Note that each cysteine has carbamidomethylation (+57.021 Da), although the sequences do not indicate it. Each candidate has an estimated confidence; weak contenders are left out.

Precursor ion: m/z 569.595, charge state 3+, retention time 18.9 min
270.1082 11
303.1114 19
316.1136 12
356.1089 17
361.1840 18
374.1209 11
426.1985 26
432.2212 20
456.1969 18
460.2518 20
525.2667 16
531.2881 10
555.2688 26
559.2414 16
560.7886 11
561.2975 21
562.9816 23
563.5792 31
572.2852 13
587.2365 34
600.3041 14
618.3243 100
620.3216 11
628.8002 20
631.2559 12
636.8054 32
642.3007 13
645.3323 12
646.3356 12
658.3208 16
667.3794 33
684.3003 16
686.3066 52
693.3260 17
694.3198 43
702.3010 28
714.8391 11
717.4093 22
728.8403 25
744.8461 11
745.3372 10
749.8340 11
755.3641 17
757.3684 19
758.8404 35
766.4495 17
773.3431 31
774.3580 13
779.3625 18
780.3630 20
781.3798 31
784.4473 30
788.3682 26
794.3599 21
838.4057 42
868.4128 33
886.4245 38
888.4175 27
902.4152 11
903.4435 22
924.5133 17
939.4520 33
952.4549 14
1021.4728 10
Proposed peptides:
- MGNFHVSIKEEDEAT | 99%
Modified residues: none
Chemical formula: C72H111N19O27S
Theoretical neutral mass: 1705.7618 Da
Intensity explained: 34%
Bonds covered: 11 of 14
Annotation: 1021.4728: y_9; 788.3682: y_14(2+); 303.1114: b_3; 587.2365: b_5; 686.3066: b_6; 773.3431: b_7; 886.4245: b_8; 572.2852: b_10(2+); 636.8054: b_11(2+); 694.3198: b_12(2+); 758.8404: b_13(2+); 794.3599: b_14(2+); 779.3625: y_14-H2O(2+); 868.4128: b_8-H2O; 749.8340: b_13-H2O(2+); 559.2414: a_5; 316.1136: int. DEA; 356.1089: int. EED-H2O; 374.1209: int. EED; 456.1969: int. GNFH

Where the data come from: Sample species: Myxococcus xanthus DK 1622. Recorded for this sample: strain: DK1622 background; material: cells. Digest: trypsin. Instrument: Orbitrap Exploris 480 (fragmentation by HCD).